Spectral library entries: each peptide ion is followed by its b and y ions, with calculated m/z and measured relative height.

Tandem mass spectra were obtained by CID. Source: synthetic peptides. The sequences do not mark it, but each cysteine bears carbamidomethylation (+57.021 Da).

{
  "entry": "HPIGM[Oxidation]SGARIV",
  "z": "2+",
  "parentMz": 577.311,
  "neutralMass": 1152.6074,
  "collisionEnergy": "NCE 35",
  "data": [[235.119, 43, "b2"], [348.203, 2, "b3"], [387.271, 1, "y3"], [460.255, 1, "y9++"], [462.229, 5, "b9++"], [508.781, 100, "y10++"], [515.330, 2, "y5"], [518.771, 13, "b10++"], [602.362, 3, "y6"], [749.397, 2, "y7"], [806.419, 32, "y8"], [919.503, 52, "y9"], [1016.556, 11, "y10"]]
}

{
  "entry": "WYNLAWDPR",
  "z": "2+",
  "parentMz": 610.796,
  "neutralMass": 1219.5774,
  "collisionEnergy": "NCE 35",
  "data": [[175.119, 2, "y1"], [272.172, 100, "y2"], [287.143, 8, "y4++"], [322.661, 14, "y5++"], [350.150, 13, "b2"], [387.199, 16, "y3"], [436.225, 1, "y7++"], [464.193, 13, "b3"], [517.756, 4, "y8++"], [573.278, 42, "y4"], [577.277, 20, "b4"], [644.315, 36, "y5"], [648.314, 21, "b5"], [757.399, 13, "y6"], [834.393, 20, "b6"], [871.442, 37, "y7"], [949.420, 79, "b7"], [1034.505, 2, "y8"], [1046.473, 2, "b8"]]
}

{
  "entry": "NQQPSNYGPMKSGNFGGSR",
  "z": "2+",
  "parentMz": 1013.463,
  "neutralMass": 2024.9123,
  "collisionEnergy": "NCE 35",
  "data": [[319.172, 1, "y3"], [371.167, 5, "b3"], [376.194, 4, "y4"], [523.262, 5, "y5"], [597.788, 2, "y12++"], [637.305, 3, "y6"], [669.295, 1, "b6"], [679.320, 3, "y13++"], [694.327, 16, "y7"], [695.314, 6, "b13++"], [736.341, 5, "y14++"], [779.857, 5, "y15++"], [781.359, 45, "y8"], [828.383, 100, "y16++"], [832.358, 6, "b7"], [854.381, 2, "b16++"], [889.380, 2, "b8"], [892.413, 9, "y17++"], [909.454, 12, "y9"], [926.408, 1, "b18++"], [956.442, 4, "y18++"], [1040.494, 2, "y10"], [1117.473, 1, "b10"], [1137.547, 27, "y11"], [1194.568, 52, "y12"], [1245.568, 3, "b11"], [1332.600, 2, "b12"], [1357.632, 16, "y13"], [1471.675, 5, "y14"], [1503.665, 2, "b14"], [1558.707, 4, "y15"], [1655.760, 35, "y16"], [1783.818, 2, "y17"]]
}

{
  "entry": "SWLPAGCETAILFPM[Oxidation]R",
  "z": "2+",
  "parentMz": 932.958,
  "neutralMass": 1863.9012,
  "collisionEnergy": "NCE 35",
  "data": [[387.203, 3, "b3"], [419.207, 21, "y3"], [484.255, 2, "b4"], [555.293, 2, "b5"], [566.276, 25, "y4"], [679.360, 17, "y5"], [739.860, 100, "y13++"], [772.345, 2, "b7"], [792.444, 5, "y6"], [796.402, 30, "y14++"], [863.481, 3, "y7"], [889.442, 1, "y15++"], [901.387, 5, "b8"], [964.528, 3, "y8"], [1002.435, 1, "b9"], [1073.472, 4, "b10"], [1093.571, 3, "y9"], [1186.556, 10, "b11"], [1253.602, 1, "y10"], [1299.640, 17, "b12"], [1310.623, 5, "y11"], [1446.709, 23, "b13"], [1478.713, 20, "y13"]]
}

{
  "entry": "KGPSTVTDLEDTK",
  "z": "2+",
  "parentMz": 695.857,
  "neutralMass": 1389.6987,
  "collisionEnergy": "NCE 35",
  "data": [[248.160, 34, "y2"], [283.176, 1, "b3"], [363.187, 13, "y3"], [370.208, 4, "b4"], [393.703, 6, "b8++"], [411.198, 2, "y7++"], [450.245, 5, "b9++"], [471.256, 3, "b5"], [492.230, 9, "y4"], [511.256, 5, "y9++"], [514.767, 2, "b10++"], [554.772, 7, "y10++"], [570.325, 10, "b6"], [572.280, 4, "b11++"], [603.298, 24, "y11++"], [605.314, 53, "y5"], [622.804, 10, "b12++"], [631.809, 25, "y12++"], [671.372, 7, "b7"], [720.341, 8, "y6"], [786.399, 47, "b8"], [821.389, 28, "y7"], [899.483, 9, "b9"], [920.457, 18, "y8"], [1021.505, 12, "y9"], [1028.526, 21, "b10"], [1108.537, 7, "y10"], [1143.553, 100, "b11"], [1205.590, 11, "y11"], [1244.600, 21, "b12"], [1262.611, 43, "y12"]]
}